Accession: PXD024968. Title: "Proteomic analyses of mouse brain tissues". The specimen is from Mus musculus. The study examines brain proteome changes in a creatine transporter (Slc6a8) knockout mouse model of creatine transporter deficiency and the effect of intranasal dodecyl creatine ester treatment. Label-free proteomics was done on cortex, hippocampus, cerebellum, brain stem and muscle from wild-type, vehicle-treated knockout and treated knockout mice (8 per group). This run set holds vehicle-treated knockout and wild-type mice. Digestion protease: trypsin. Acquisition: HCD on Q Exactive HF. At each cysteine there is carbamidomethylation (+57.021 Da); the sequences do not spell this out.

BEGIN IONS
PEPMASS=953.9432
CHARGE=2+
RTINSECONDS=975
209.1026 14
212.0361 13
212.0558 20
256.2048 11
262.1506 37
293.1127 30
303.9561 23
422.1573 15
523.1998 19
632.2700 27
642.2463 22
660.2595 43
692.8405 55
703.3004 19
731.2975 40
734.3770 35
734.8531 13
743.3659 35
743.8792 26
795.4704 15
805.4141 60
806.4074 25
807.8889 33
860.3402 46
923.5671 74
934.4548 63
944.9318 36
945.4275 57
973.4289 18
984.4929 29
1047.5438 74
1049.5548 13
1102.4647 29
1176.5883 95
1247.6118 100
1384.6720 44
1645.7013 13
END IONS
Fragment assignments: 262.1506 -> y_2 +SR, 734.3770 -> y_6, 805.4141 -> y_7 +A, 934.4548 -> y_8 +E, 1047.5438 -> y_9 +L, 1176.5883 -> y_10 +E, 1247.6118 -> y_11 +A, 1384.6720 -> y_12 +H, 692.8405 -> y_12(2+), 743.3659 -> y_13(2+) +T, 807.8889 -> y_14(2+) +E, 293.1127 -> b_2 +YE, 422.1573 -> b_3 +E, 523.1998 -> b_4 +T, 660.2595 -> b_5 +H, 731.2975 -> b_6 +A, 860.3402 -> b_7 +E, 973.4289 -> b_8 +L, 1102.4647 -> b_9 +E, 734.8531 -> y_13-NH3(2+), 642.2463 -> b_5-H2O, 632.2700 -> a_5, 703.3004 -> a_6, 944.9318 -> precursor-H2O(2+), 945.4275 -> precursor-NH3(2+), 209.1026 -> int(HA)
Peptide call: YEETHAELEASQKESR 0.99
Formula: C79H123N23O32
Calculated monoisotopic mass: 1905.8704 Da
Precursor error: +0.7 ppm
Explained intensity: 80%
Bond coverage: 10 of 15
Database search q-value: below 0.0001
Taxon: Mus musculus
Residues whose order the peaks leave open: Y1-E2, S11-E14, S15-R16